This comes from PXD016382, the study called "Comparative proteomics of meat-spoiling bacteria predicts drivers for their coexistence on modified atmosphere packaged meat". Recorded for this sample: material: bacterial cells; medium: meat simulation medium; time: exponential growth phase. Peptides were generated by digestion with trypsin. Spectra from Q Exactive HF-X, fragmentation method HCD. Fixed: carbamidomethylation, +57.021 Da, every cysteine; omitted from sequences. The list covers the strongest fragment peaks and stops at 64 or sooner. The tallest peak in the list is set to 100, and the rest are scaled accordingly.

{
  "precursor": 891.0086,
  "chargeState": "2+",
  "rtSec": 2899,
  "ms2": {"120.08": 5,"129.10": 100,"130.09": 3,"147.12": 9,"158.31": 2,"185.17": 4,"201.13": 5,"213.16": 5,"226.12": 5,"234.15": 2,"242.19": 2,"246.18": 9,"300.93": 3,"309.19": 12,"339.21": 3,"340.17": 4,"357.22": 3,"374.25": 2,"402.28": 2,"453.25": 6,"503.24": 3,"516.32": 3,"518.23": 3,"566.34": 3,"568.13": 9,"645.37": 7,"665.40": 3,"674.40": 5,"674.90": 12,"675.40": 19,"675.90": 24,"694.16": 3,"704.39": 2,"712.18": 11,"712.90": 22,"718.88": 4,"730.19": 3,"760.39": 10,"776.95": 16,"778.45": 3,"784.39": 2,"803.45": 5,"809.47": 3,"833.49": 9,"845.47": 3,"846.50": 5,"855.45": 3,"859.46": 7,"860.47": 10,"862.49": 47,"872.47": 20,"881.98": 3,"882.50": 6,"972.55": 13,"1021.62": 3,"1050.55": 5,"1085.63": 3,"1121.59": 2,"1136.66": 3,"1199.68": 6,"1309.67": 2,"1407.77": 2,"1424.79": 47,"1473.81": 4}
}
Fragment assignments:
y1 +K 147.12
y2 +V 246.18
y4 +GV 402.28
y5 +N 516.32
y6 +E 645.37
y7 +D 760.39
y8 +V 859.46
y9 +L 972.55
y10 +I 1085.63
y11 +N 1199.68
y13 +PQ 1424.79
y13^2+ 712.90
y14^2+ +K 776.95
y15^2+ +L 833.49
b3 +DLK 357.22
b7 809.47
b9 +LV 1021.62
b13^2+ 718.88
y1-18 129.10
y1-17 130.09
y13-17 1407.77
y13-17^2+ 704.39
b3-18 339.21
a2 201.13
precursor-17^2+ 882.50
int. PQN 340.17
int. PQNI 453.25
int. PQNIL 566.34
int. PQNILV 665.40
Ranked matches:
- DLKPQNILVDENGVVK: 0.99
PTMs: none
Elemental formula: C78H133N21O26
Calculated monoisotopic mass: 1779.9731 Da
Error: +16.6 ppm
Explained intensity: 56%
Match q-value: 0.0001
Measured neutral mass: 1780.003 Da